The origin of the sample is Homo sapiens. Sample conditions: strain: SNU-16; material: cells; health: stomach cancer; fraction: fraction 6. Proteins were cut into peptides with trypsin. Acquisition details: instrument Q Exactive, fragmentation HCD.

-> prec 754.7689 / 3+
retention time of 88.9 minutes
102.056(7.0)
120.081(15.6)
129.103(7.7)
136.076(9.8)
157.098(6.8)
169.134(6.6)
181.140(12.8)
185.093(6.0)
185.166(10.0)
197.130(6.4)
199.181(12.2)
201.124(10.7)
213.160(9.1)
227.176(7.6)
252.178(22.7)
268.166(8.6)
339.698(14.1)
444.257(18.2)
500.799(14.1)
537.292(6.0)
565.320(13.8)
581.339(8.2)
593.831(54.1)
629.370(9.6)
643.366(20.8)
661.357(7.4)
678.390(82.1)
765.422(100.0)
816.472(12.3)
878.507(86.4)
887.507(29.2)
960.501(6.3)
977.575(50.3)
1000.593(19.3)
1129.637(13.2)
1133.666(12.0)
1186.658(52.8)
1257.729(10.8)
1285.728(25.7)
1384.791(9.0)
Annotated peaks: 181.14 -> y1; 252.18 -> y2; 581.34 -> y5; 678.39 -> y6; 339.70 -> y6^2; 765.42 -> y7; 878.51 -> y8; 977.58 -> y9; 1133.67 -> y11; 227.18 -> b2; 816.47 -> b7; 887.51 -> b8; 444.26 -> b8^2; 1000.59 -> b9; 500.80 -> b9^2; 1129.64 -> b10; 565.32 -> b10^2; 1186.66 -> b11; 593.83 -> b11^2; 1285.73 -> b12; 643.37 -> b12^2; 1384.79 -> b13; 661.36 -> y6-17; 199.18 -> a2; 1257.73 -> a12; 129.10 -> int. GV-28; 157.10 -> int. GV; 185.09 -> int. SP; 185.17 -> int. VL-28; 201.12 -> int. LS; 213.16 -> int. VL; 102.06 -> Imm-E
Ranking: {"LLSR[Label:13C(6)]PQDALEGVVLSPSLEAR[Label:13C(6)]": 0.99}
Mods: a heavy SILAC label on R4 and a heavy SILAC label on R21 | Cleavages seen: 13 of 20 | Protein's organism: Homo sapiens | Residues the ladder does not order: S3-D7, S17-E19